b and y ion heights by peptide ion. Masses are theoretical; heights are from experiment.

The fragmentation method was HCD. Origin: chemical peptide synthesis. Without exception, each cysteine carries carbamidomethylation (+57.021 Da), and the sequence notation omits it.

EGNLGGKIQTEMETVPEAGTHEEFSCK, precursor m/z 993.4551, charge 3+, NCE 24
<pre>
    147.113 | 5 "y1"
    301.114 | 17 "b3"
    307.143 | 6 "y2"
    394.175 | 8 "y3"
    414.198 | 8 "b4"
    471.220 | 4 "b5"
    541.244 | 4 "y4"
    564.288 | 12 "b11^2+"
    583.251 | 8 "y10^2+"
    629.808 | 9 "b12^2+"
    656.336 | 8 "b7"
    694.330 | 15 "b13^2+"
    696.298 | 86 "y12^2+"
    744.854 | 15 "b14^2+"
    745.833 | 22 "y13^2+"
    769.420 | 9 "b8"
    799.329 | 4 "y6"
    897.479 | 7 "b9"
    936.388 | 4 "y7"
    1041.443 | 4 "y18^2+"
    1094.457 | 12 "y9"
    1127.569 | 11 "b11"
    1165.494 | 11 "y10"
    1258.610 | 10 "b12"
    1283.083 | 6 "y23^2+"
    1391.590 | 100 "y12"
    1488.700 | 5 "b14"
    1490.658 | 7 "y13"
    1587.768 | 12 "b15"
</pre>

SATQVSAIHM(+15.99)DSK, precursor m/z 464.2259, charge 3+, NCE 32
<pre>
    147.113 | 22 "y1"
    159.076 | 64 "b2"
    234.145 | 100 "y2"
    260.124 | 10 "b3"
    317.137 | 11 "y5^2+"
    349.172 | 5 "y3"
    373.679 | 7 "y6^2+"
    388.183 | 5 "b4"
    409.197 | 12 "y7^2+"
    452.713 | 37 "y8^2+"
    487.251 | 3 "b5"
    496.207 | 29 "y4"
    502.247 | 35 "y9^2+"
    616.801 | 11 "y11^2+"
    633.266 | 56 "y5"
    746.350 | 18 "y6"
    817.387 | 24 "y7"
    904.419 | 50 "y8"
    1003.488 | 27 "y9"
</pre>

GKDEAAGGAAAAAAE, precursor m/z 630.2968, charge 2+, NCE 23
<pre>
    148.060 | 37 "y1"
    186.124 | 4 "b2"
    219.098 | 86 "y2"
    290.135 | 23 "y3"
    301.151 | 1 "b3"
    361.172 | 13 "y4"
    379.177 | 1 "b9^2+"
    414.696 | 2 "b10^2+"
    430.193 | 4 "b4"
    432.209 | 8 "y5"
    450.215 | 15 "b11^2+"
    485.733 | 61 "b12^2+"
    501.230 | 11 "b5"
    503.246 | 7 "y6"
    521.252 | 100 "b13^2+"
    556.770 | 55 "b14^2+"
    572.267 | 18 "b6"
    574.283 | 1 "y7"
    629.289 | 4 "b7"
    631.305 | 2 "y8"
    686.310 | 3 "b8"
    688.326 | 6 "y9"
    757.348 | 8 "b9"
    759.363 | 4 "y10"
    828.385 | 9 "b10"
    830.400 | 1 "y11"
    899.422 | 14 "b11"
    959.443 | 1 "y12"
    970.459 | 23 "b12"
    1041.496 | 39 "b13"
    1074.470 | 1 "y13"
    1112.533 | 10 "b14"
</pre>

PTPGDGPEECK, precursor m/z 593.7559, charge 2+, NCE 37
<pre>
    147.113 | 19 "y1"
    199.108 | 60 "b2"
    307.143 | 48 "y2"
    436.186 | 14 "y3"
    494.706 | 99 "y9^2+"
    662.281 | 30 "y5"
    719.303 | 76 "y6"
    834.330 | 24 "y7"
    891.351 | 85 "y8"
    988.404 | 100 "y9"
</pre>

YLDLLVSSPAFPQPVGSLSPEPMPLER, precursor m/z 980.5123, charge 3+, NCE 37
<pre>
    175.119 | 27 "y1"
    257.653 | 2 "y4^2+"
    277.155 | 17 "b2"
    304.162 | 4 "y2"
    323.173 | 21 "y5^2+"
    371.699 | 3 "y6^2+"
    392.182 | 61 "b3"
    484.747 | 4 "y8^2+"
    505.266 | 28 "b4"
    514.298 | 36 "y4"
    618.350 | 13 "b5"
    628.321 | 6 "y11^2+"
    645.339 | 5 "y5"
    717.418 | 8 "b6"
    742.392 | 100 "y6"
    754.893 | 3 "y14^2+"
    804.450 | 3 "b7"
    871.434 | 7 "y7"
    968.487 | 100 "y8"
    976.501 | 2 "y18^2+"
    1055.519 | 63 "y9"
    1059.572 | 3 "b10"
    1168.603 | 13 "y10"
    1255.635 | 9 "y11"
    1312.657 | 32 "y12"
    1411.725 | 4 "y13"
    1508.778 | 31 "y14"
    1733.889 | 7 "y16"
</pre>

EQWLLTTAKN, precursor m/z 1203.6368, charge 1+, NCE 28
<pre>
    258.108 | 36 "b2"
    261.156 | 17 "y2"
    332.193 | 11 "y3"
    433.241 | 38 "y4"
    444.188 | 84 "b3"
    534.288 | 97 "y5"
    557.272 | 100 "b4"
    647.372 | 75 "y6"
    670.356 | 65 "b5"
    760.456 | 35 "y7"
    771.404 | 36 "b6"
    872.451 | 12 "b7"
    943.488 | 30 "b8"
    946.536 | 30 "y8"
    1071.583 | 10 "b9"
</pre>

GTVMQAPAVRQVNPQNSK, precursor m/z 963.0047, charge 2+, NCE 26
<pre>
    348.188 | 28 "y3"
    573.299 | 100 "y5"
    588.281 | 20 "b6"
    669.368 | 19 "y12^2+"
    687.342 | 38 "y6"
    704.886 | 9 "y13^2+"
    768.916 | 20 "y14^2+"
    834.436 | 12 "y15^2+"
    846.436 | 12 "b16^2+"
    855.439 | 23 "b9"
    889.952 | 22 "b17^2+"
    1070.570 | 10 "y9"
    1238.667 | 31 "b12"
    1337.728 | 55 "y12"
    1352.710 | 80 "b13"
    1408.766 | 10 "y13"
</pre>

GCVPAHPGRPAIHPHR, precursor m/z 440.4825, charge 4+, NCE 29
<pre>
    175.119 | 13 "y1"
    205.119 | 3 "y3^2+"
    218.059 | 31 "b2"
    379.884 | 4 "y10^3+"
    409.231 | 6 "y3"
    425.571 | 26 "y11^3+"
    449.250 | 7 "y12^3+"
    481.601 | 73 "y13^3+"
    514.624 | 20 "y14^3+"
    520.797 | 3 "y9^2+"
    550.775 | 3 "b11^2+"
    569.323 | 100 "y10^2+"
    637.852 | 15 "y11^2+"
    673.371 | 18 "y12^2+"
    721.897 | 3 "y13^2+"
    827.464 | 4 "y7"
</pre>